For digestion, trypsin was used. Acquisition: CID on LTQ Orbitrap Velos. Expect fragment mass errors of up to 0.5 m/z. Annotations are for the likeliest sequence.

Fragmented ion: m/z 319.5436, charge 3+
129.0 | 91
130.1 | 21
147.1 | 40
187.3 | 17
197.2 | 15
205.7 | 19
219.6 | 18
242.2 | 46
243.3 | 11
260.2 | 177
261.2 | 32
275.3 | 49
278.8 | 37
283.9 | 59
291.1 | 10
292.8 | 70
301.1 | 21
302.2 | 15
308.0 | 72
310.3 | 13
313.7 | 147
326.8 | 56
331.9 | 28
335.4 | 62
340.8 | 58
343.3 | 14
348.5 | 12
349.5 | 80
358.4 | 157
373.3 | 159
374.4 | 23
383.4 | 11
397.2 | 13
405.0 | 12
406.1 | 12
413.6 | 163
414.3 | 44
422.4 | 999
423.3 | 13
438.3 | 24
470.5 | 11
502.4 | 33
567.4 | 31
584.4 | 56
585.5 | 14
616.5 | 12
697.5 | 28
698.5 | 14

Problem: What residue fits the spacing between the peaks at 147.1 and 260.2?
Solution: Taking the difference yields 113.1, in agreement with leucine or isoleucine (L/I), residue mass 113.1.

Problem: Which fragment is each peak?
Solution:
* 147.1 = y(1) +K
* 260.2 = y(2) +L
* 373.3 = y(3) +L
* 502.4 = y(4) +E
* 358.4 = y(6)++ +VN
* 422.4 = y(7)++ +K
* 584.4 = b(5)
* 292.8 = b(5)++
* 697.5 = b(6) +L
* 129.0 = y(1)-H2O
* 438.3 = b(4)-NH3
* 567.4 = b(5)-NH3
* 349.5 = b(6)++ or y(6)-H2O++
* 413.6 = y(7)-H2O++ or y(7)-NH3++
* 313.7 = precursor-H2O+++
* 374.4 = y(3) isotope
* 585.5 = b(5) isotope
* 698.5 = b(6) isotope

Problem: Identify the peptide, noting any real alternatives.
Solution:
- IKVNELLK, 98%

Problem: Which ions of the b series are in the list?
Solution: b5 and b6.